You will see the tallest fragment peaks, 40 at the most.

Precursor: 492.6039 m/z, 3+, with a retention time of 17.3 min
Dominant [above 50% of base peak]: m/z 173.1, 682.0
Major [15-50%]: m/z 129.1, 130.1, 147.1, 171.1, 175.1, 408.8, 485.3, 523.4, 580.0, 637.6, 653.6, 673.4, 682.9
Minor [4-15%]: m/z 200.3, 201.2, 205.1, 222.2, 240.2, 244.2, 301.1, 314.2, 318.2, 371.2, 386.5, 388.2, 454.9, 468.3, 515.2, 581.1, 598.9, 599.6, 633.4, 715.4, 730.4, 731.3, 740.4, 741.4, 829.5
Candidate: IGFLNDKVEERR 0.99
Error: +0.4 ppm
Matched intensity: 36%
Neutral mass: 1474.790 Da
Order not shown by the fragments: N5-D6, K7-R11
Assignments:
171.1,b2
175.1,y1
314.2,y2-NH3
318.2,b3
408.8,y6(2+)
523.4,y8(2+)
580.0,y9(2+)
653.6,y10(2+)
682.0,y11(2+)

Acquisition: Sample: Homo sapiens. Sample conditions: strain: HEK; material: cell lysate; extract: GFP-Trap immunoprecipitation, on-bead trypsin/LysC digest; time: 2 days after transfection. Digestion of the proteins employed trypsin. Fragmentation by HCD; spectra measured on Orbitrap Fusion. Low-resolution MS/MS; allow 0.5 m/z on fragment masses.